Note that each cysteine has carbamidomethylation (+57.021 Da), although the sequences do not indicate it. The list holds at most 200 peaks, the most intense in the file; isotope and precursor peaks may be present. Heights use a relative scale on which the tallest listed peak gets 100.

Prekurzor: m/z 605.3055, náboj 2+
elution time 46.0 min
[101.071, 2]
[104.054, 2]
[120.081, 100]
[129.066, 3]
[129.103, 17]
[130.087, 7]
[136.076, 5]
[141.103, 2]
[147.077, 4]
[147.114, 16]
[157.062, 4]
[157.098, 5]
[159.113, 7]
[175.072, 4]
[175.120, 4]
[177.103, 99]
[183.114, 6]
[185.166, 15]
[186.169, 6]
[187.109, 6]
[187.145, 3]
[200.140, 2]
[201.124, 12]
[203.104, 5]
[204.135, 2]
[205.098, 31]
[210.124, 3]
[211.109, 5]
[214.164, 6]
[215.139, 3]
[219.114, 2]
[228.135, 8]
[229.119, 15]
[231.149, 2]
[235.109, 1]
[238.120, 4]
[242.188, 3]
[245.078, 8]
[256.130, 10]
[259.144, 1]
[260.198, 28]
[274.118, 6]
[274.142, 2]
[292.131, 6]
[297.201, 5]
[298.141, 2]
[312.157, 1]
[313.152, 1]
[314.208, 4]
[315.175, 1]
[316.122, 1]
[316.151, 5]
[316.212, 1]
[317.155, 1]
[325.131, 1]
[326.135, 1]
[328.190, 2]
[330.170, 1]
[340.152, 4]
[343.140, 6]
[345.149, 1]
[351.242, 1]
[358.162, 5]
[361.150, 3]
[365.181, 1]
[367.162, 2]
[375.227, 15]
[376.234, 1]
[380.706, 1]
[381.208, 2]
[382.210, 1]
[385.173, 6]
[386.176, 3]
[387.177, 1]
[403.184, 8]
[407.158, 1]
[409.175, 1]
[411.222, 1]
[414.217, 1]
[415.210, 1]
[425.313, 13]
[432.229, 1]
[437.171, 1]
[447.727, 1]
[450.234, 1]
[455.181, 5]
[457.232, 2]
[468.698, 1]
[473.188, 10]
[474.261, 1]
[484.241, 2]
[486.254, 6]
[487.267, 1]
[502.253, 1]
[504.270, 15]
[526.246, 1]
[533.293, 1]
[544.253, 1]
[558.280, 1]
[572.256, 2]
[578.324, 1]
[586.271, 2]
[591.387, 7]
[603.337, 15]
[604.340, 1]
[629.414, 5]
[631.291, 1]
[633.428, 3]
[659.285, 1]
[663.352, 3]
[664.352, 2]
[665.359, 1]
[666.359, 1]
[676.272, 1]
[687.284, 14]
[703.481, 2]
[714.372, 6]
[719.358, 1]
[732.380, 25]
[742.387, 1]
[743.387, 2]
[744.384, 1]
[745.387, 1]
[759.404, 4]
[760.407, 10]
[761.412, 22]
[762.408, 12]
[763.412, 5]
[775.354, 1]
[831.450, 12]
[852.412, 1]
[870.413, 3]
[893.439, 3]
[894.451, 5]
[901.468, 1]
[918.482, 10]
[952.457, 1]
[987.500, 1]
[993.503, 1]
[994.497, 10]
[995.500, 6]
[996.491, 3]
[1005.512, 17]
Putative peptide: GFSSVEVEDLK
Confidence: 99%
Runners-up: -
Mods: none
Calculated monoisotopic mass: 1208.5925 Da
Mass error: +3.3 ppm
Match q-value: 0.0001
Protein: Uncharacterized protein (HMPREF9195_01967, A0AA87TEH4)
Position in protein: 86-96
Order not fixed by the main ion series: G1-F2
Labelled peaks: y1 147.11; y2 260.20; y3 375.23; y4 504.27; y5 603.34; y6 732.38; y7 831.45; y8 918.48; y9 1005.51; b2 205.10; b3 292.13; y1-H2O 129.10; y1-NH3 130.09; y2-H2O 242.19; y4-H2O 486.25; y6-H2O 714.37; y9-H2O 987.50; b3-H2O 274.12; b4-H2O 361.15; a2 177.10; internal-SS-CO 147.08; internal-SS-H2O 157.06; internal-SV-CO 159.11; internal-SS 175.07; internal-SV 187.11; internal-VE-CO 201.12; internal-VE-H2O 211.11; internal-VE 229.12; internal-FS 235.11; internal-ED 245.08; internal-SSV-H2O 256.13; internal-SSV 274.14; internal-SVE-H2O 298.14; internal-SVE 316.15; internal-VEV 328.19; internal-EVE-H2O 340.15; internal-EVE 358.16; internal-SSVE 403.18; internal-VEVE 457.23; internal-EVED 473.19; imm(F) 120.08; internal-SVE 13C 317.16; y3 13C 376.23; y5 13C 604.34

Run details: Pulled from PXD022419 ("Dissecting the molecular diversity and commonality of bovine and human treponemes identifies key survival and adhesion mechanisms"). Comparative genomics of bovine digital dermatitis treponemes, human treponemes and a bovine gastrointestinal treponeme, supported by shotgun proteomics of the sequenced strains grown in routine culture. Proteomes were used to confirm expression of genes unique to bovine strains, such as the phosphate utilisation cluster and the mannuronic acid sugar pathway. Sample conditions: organism: Treponema sp. T19; material: cell pellet. The enzyme used for digestion was trypsin. Mass spectrometer: Q Exactive.